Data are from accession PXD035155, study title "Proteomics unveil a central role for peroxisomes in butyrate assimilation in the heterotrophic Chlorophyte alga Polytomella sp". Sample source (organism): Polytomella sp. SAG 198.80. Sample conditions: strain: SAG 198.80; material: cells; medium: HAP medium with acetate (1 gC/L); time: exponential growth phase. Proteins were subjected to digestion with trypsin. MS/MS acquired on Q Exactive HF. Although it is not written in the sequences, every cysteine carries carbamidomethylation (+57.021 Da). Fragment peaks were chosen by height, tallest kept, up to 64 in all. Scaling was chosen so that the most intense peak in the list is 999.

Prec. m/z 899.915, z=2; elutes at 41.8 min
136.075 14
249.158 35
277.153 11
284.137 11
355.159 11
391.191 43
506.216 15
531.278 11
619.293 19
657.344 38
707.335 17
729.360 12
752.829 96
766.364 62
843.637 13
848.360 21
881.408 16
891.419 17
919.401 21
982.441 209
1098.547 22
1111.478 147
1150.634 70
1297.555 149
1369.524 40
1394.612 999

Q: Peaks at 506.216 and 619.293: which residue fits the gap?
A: Subtraction gives 113.077, which matches the residue mass of leucine or isoleucine (L/I) (113.084).

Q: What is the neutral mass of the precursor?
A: Mass (neutral) 1797.815 Da, computed as (m/z − 1.00728) × 2.

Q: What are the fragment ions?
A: y3 +SER at 391.191, y4 +D at 506.216, y5 +I at 619.293, y6 +F at 766.364, y8 +SE at 982.441, y9 +E at 1111.478, y10 +W at 1297.555, y11 +P at 1394.612, b2 +YI at 277.153, y12-H2O++ at 752.829, a2 at 249.158, int. PW at 284.137, Imm-Y at 136.075

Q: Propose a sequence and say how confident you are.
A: YIQPWESEFIDSER (confidence 99%)

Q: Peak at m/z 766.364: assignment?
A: Peak at m/z 766.364, assigned y6: the last 6 residues (FIDSER), charge 1+.

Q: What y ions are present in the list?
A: y3, y4, y5, y6, y8, y9, y10 and y11.

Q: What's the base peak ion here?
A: At m/z 1394.612: y11, corresponding to the last 11 residues (PWESEFIDSER), charge 1+.